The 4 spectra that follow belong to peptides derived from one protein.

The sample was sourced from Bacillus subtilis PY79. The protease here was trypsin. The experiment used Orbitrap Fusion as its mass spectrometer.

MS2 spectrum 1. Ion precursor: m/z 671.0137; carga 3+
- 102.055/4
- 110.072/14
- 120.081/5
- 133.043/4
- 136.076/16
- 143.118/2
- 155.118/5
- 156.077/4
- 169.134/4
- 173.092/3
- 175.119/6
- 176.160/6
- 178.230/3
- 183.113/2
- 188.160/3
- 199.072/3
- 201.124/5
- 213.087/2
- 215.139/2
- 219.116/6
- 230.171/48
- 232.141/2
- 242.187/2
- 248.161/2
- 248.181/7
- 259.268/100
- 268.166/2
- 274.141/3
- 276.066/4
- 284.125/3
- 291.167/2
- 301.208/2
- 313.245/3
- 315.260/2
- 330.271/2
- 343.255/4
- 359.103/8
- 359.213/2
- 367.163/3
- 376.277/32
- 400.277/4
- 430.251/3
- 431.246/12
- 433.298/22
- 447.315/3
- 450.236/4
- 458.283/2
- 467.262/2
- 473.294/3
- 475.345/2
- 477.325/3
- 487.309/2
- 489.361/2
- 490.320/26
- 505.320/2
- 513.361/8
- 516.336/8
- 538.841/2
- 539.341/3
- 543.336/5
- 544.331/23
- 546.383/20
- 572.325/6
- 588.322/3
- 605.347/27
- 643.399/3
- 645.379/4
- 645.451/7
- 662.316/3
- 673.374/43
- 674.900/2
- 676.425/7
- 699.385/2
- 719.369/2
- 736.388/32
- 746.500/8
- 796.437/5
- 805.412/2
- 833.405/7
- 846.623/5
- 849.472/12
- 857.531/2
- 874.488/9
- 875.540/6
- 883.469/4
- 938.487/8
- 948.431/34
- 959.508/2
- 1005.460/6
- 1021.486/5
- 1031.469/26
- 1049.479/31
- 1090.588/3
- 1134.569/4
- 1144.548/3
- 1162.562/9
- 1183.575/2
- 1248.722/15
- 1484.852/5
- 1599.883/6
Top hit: [TMT6plex]-SNIEC[Carbamidomethyl]DTLIMDNK[TMT6plex] 99%
Identified fragments: 102.06 imm. E; 133.04 imm. C(cam); 230.17 whole tag; 376.28 y1; 431.25 b2; 473.29 y2-NH3; 490.32 y2; 516.34 a3; 544.33 b3; 588.32 y3-NH3; 605.35 y3; 645.38 a4; 673.37 b4; 719.37 y4-NH3; 736.39 y4; 805.41 a5; 833.41 b5; 849.47 y5; 948.43 b6; 1021.49 a7; 1031.47 b7-H2O; 1049.48 b7; 1134.57 a8; 1144.55 b8-H2O; 1162.56 b8

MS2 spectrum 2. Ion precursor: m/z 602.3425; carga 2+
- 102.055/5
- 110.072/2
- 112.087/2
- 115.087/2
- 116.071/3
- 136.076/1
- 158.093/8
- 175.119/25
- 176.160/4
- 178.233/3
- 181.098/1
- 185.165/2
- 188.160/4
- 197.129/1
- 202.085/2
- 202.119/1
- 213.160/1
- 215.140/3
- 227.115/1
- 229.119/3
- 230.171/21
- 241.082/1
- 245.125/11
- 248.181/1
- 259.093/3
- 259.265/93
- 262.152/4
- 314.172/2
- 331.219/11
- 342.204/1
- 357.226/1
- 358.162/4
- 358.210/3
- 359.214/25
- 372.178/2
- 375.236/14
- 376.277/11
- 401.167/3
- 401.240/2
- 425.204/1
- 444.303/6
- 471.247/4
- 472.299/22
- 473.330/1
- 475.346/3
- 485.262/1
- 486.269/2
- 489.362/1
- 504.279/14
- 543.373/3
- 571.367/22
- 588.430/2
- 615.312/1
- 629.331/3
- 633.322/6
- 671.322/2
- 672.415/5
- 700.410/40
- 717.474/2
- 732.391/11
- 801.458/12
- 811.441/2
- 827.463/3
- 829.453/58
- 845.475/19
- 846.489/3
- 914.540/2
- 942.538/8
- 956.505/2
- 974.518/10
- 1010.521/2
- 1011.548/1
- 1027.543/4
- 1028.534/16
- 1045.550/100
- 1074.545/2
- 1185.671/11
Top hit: [TMT6plex]-EIVEEISR 99%
Identified fragments: 102.06 imm. E; 112.09 imm. R-NH3; 158.09 y1-NH3; 175.12 y1; 185.17 internal IV-CO; 213.16 internal IV; 229.12 internal VE; 230.17 whole tag; 241.08 internal EE-H2O; 245.13 y2-NH3; 259.09 internal EE; 262.15 y2; 331.22 a1; 342.20 internal IVE; 357.23 y3-H2O; 358.16 internal VEE; 358.21 y3-NH3; 359.21 b1; 372.18 internal EEI; 375.24 y3; 444.30 a2; 471.25 internal IVEE; 472.30 b2; 486.27 y4-H2O; 504.28 y4; 543.37 a3; 571.37 b3; 615.31 y5-H2O; 633.32 y5; 672.42 a4; 700.41 b4; 732.39 y6; 801.46 a5; 811.44 b5-H2O; 827.46 y7-H2O; 829.45 b5; 845.48 y7; 914.54 a6; 942.54 b6

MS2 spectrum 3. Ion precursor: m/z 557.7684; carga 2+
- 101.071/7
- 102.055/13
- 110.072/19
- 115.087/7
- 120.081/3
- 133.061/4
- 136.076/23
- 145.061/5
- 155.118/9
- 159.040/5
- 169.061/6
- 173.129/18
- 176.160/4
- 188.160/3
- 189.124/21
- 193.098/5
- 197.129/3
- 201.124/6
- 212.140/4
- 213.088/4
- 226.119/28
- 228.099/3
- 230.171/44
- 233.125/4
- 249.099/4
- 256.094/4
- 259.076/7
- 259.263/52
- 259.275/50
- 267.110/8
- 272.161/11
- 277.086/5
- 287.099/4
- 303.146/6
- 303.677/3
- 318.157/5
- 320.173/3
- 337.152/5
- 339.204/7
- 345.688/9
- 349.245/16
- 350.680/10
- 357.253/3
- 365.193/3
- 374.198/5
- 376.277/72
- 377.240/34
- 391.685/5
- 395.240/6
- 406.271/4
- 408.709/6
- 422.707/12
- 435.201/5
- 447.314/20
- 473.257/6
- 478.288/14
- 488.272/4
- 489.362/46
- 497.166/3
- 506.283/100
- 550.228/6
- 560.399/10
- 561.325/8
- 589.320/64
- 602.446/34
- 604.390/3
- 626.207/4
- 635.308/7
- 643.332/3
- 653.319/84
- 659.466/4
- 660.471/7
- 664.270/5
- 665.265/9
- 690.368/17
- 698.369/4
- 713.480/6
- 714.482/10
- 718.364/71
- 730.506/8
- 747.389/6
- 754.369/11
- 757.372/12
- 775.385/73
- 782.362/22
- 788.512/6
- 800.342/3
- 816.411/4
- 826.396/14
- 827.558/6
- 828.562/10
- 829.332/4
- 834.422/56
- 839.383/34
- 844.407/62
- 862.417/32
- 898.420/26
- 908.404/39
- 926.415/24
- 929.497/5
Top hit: [TMT6plex]-FEM[Oxidation]EGSIG 99%
Identified fragments: 102.06 imm. E; 120.08 imm. F; 189.12 y2; 230.17 whole tag; 349.25 a1; 377.24 b1; 478.29 a2; 488.27 b2-H2O; 506.28 b2; 589.32 b3-CH4SO; 635.31 b3-H2O; 653.32 b3; 718.36 b4-CH4SO; 754.37 a4; 775.39 b5-CH4SO; 782.36 b4; 839.38 b5; 862.42 b6-CH4SO; 898.42 a6; 908.40 b6-H2O; 926.42 b6

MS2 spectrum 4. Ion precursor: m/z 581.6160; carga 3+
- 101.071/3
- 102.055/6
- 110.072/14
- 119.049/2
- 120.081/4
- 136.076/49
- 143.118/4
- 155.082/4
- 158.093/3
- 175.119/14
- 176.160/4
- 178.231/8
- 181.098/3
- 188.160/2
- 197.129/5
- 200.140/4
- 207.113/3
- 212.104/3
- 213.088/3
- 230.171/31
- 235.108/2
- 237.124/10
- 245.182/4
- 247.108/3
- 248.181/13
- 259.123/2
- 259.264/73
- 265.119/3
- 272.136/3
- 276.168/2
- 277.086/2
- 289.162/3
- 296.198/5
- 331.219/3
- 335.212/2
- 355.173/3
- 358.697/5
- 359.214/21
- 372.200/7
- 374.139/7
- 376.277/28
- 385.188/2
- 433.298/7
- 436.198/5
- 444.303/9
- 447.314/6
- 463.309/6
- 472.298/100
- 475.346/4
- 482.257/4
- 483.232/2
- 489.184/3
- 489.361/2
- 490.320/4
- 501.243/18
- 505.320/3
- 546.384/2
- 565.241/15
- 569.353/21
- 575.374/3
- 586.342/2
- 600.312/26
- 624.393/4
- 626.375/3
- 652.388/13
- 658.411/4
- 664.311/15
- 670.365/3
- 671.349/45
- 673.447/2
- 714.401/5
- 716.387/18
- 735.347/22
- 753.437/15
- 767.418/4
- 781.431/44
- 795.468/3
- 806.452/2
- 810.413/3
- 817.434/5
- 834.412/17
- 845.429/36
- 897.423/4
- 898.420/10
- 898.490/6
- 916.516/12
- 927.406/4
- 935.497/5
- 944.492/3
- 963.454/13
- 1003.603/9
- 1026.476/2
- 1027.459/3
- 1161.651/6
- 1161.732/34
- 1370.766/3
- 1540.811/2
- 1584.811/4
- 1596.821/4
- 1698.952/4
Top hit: [TMT6plex]-ELPM[Oxidation]EYAVEM[Oxidation]NR 99%
Identified fragments: 102.06 imm. E; 136.08 imm. Y; 158.09 y1-NH3; 175.12 y1; 230.17 whole tag; 272.14 y2-NH3; 289.16 y2; 331.22 a1; 359.21 b1; 372.20 y3-CH4SO; 374.14 internal PM[Oxidation]E; 436.20 y3; 444.30 a2; 472.30 b2; 501.24 y4-CH4SO; 565.24 y4; 569.35 b3; 600.31 y5-CH4SO; 652.39 b4-CH4SO; 664.31 y5; 671.35 y6-CH4SO; 716.39 b4; 735.35 y6; 781.43 b5-CH4SO; 817.43 a5; 834.41 y7-CH4SO; 845.43 b5; 944.49 b6-CH4SO; 963.45 y8-CH4SO; 1027.46 y8

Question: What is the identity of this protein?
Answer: Iron-sulfur cluster assembly protein SufB (sufB, O32162).

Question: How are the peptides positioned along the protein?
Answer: EIVEEISR (32-39), SNIECDTLIMDNK (371-383), ELPMEYAVEMNR (443-454), FEMEGSIG (458-465).

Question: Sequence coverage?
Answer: They cover 41 of 465 residues (9%).